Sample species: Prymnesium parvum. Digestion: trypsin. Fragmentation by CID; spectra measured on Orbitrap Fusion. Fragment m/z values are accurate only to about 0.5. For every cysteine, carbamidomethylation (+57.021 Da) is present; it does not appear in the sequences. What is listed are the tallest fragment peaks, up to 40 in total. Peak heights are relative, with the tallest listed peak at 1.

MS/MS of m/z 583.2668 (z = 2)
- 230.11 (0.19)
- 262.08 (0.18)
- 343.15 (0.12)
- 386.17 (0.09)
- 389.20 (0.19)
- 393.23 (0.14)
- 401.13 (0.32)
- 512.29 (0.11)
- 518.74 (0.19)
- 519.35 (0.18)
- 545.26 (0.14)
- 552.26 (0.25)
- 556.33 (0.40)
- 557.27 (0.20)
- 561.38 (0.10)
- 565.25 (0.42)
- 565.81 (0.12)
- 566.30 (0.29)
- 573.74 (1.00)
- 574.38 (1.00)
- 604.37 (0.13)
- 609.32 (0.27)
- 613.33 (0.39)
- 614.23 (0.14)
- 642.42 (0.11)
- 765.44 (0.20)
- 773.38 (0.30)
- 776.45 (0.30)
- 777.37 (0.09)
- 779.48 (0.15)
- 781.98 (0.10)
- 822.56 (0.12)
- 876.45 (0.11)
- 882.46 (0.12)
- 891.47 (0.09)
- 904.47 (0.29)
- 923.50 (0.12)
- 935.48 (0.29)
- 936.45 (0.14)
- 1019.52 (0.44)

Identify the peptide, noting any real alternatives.
REDLAGMMDK
Confidence: 0.95
Other candidates: none

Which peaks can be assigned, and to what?
y2 at 262.08, y3 at 393.23, y7 at 765.44, b3 at 401.13, b6 at 642.42, b7 at 773.38, b8 at 904.47, b9 at 1019.52, a8 at 876.45, prec-H2O++ at 574.38

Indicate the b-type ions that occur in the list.
b3, b6, b7, b8 and b9.

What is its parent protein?
Saposin B-type domain-containing protein (AB1Y20_013267, A0AB34IMY7), residues 238 to 247.